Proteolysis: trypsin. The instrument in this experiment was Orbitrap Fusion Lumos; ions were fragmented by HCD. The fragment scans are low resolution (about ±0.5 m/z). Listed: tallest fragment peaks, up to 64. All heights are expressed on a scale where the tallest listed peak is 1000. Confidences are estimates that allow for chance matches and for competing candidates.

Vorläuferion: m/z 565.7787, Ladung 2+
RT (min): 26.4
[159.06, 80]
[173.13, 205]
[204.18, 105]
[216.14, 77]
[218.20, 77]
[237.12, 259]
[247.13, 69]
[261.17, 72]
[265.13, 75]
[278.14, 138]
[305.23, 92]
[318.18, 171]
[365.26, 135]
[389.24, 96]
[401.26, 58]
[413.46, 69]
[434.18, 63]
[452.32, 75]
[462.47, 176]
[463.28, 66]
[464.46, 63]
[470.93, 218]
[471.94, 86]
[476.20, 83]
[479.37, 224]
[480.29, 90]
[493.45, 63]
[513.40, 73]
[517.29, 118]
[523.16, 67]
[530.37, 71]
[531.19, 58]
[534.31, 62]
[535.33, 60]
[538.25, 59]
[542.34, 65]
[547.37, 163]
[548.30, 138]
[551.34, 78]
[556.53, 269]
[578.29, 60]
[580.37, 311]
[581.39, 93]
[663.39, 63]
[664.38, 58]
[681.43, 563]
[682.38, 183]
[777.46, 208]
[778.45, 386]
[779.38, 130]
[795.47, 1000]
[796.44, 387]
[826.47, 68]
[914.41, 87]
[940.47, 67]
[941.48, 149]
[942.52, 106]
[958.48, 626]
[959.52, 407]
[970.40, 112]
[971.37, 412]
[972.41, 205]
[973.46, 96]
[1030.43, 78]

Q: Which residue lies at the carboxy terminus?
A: Residue: lysine (K).

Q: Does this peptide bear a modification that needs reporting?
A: No modifications to list.

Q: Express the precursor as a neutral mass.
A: By the relation M = (m/z − 1.00728) × 2, M is 1129.543 Da.

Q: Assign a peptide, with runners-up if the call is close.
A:
1. ATYNTTNFAK, secure

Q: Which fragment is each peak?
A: 218.20: y2 | 365.26: y3 | 479.37: y4 | 580.37: y5 | 681.43: y6 | 795.47: y7 | 958.48: y8 | 530.37: y9^2 | 173.13: b2 | 551.34: b5 | 663.39: y6-H2O | 777.46: y7-H2O | 778.45: y7-NH3 | 389.24: y7-H2O^2 | 940.47: y8-H2O | 941.48: y8-NH3 | 470.93: y8-H2O^2 | 318.18: b3-H2O | 534.31: b5-NH3 | 480.29: y4 M+1 | 581.39: y5 M+1 | 682.38: y6 M+1 | 779.38: y7-NH3 M+1 | 796.44: y7 M+1 | 942.52: y8-NH3 M+1 | 959.52: y8 M+1

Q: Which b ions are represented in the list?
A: b2 and b5.

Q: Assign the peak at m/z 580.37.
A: The ion y5 accounts for m/z 580.37: the last 5 residues (TNFAK), charge 1+.

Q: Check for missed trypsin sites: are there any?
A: No missed cleavages.